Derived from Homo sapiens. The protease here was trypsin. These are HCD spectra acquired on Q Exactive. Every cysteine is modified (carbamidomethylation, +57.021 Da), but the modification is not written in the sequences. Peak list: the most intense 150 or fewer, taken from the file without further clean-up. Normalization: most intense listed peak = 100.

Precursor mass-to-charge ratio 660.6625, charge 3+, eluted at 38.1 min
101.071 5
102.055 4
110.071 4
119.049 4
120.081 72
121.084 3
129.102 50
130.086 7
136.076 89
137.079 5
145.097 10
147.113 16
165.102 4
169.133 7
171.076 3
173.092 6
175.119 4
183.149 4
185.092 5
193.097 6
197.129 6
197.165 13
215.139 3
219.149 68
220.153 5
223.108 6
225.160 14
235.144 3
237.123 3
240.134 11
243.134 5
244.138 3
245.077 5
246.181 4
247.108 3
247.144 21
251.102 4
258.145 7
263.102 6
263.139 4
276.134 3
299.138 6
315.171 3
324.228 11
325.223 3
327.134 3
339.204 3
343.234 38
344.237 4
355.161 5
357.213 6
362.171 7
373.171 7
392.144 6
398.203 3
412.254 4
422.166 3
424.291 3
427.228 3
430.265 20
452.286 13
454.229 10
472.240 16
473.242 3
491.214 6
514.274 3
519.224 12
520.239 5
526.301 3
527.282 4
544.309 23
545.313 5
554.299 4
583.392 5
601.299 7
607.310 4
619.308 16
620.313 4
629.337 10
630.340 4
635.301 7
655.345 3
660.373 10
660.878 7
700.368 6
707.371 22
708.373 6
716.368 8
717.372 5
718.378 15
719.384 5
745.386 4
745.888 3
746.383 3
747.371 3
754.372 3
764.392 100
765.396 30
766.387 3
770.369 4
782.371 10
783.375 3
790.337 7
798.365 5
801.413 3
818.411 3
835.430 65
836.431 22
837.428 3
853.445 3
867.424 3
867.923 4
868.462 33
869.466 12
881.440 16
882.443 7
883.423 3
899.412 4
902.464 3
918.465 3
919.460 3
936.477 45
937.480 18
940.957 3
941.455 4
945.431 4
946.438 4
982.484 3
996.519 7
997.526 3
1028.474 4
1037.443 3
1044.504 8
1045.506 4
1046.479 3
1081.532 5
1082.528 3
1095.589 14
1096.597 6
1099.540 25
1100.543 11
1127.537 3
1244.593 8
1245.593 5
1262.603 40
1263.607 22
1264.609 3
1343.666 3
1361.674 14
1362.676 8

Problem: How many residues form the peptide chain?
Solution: 17 residues long.

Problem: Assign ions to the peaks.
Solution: 147.113 -> y1 +K | 246.181 -> y2 +V | 343.234 -> y3 +P | 430.265 -> y4 +S | 544.309 -> y5 +N | 707.371 -> y6 +Y | 764.392 -> y7 +G | 835.430 -> y8 +A | 936.477 -> y9 +T | 1099.540 -> y10 +Y | 1262.603 -> y11 +Y | 1361.674 -> y12 +V | 745.386 -> y13++ +K | 867.424 -> y15++ +DE | 940.957 -> y16++ +F | 247.144 -> b2 +VF | 362.171 -> b3 +D | 491.214 -> b4 +E | 619.308 -> b5 +K | 718.378 -> b6 +V | 881.440 -> b7 +Y | 1044.504 -> b8 +Y | 129.102 -> y1-H2O | 130.086 -> y1-NH3 | 325.223 -> y3-H2O | 412.254 -> y4-H2O | 526.301 -> y5-H2O | 527.282 -> y5-NH3 | 747.371 -> y7-NH3 | 818.411 -> y8-NH3 | 918.465 -> y9-H2O | 919.460 -> y9-NH3 | 1081.532 -> y10-H2O | 1244.593 -> y11-H2O | 1343.666 -> y12-H2O | 601.299 -> b5-H2O | 700.368 -> b6-H2O | 1127.537 -> b9-H2O | 219.149 -> a2 | 853.445 -> a7 | 145.097 -> internal TA-CO | 169.133 -> internal PV-CO | 173.092 -> internal TA | 185.092 -> internal SP | 197.129 -> internal PV | 235.144 -> internal VY-CO | 240.134 -> internal EK-H2O | 245.077 -> internal DE | 258.145 -> internal EK | 263.102 -> internal FD | 263.139 -> internal VY | 299.138 -> internal YY-CO | 327.134 -> internal YY | 339.204 -> internal EKV-H2O | 355.161 -> internal DEK-H2O | 357.213 -> internal EKV | 373.171 -> internal DEK | 392.144 -> internal FDE | 398.203 -> internal NSPV | 422.166 -> internal GYNS | 472.240 -> internal DEKV | 520.239 -> internal FDEK | 554.299 -> internal KVYY | 102.055 -> E immonium | 120.081 -> F immonium | 136.076 -> Y immonium | 121.084 -> F immonium iso1 | 137.079 -> Y immonium iso1 | 220.153 -> a2 iso1 | 344.237 -> y3 iso1 | 473.242 -> internal DEKV iso1 | 545.313 -> y5 iso1 | 620.313 -> b5 iso1 | 708.373 -> y6 iso1 | 719.384 -> b6 iso1 | 745.888 -> y13++ iso1 | 746.383 -> y13++ iso2 | 765.396 -> y7 iso1 | 836.431 -> y8 iso1 | 837.428 -> y8 iso2 | 867.923 -> y15++ iso1 | 882.443 -> b7 iso1 | 937.480 -> y9 iso1 | 941.455 -> y16++ iso1 | 1045.506 -> b8 iso1 | 1082.528 -> y10-H2O iso1 | 1100.543 -> y10 iso1 | 1245.593 -> y11-H2O iso1 | 1263.607 -> y11 iso1 | 1264.609 -> y11 iso2 | 1362.676 -> y12 iso1

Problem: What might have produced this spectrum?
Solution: VFDEKVYYTAGYNSPVK
Match confidence: very strong, 99%

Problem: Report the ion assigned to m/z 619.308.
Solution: Identity of m/z 619.308: b5 - the first 5 residues (VFDEK), charge 1+.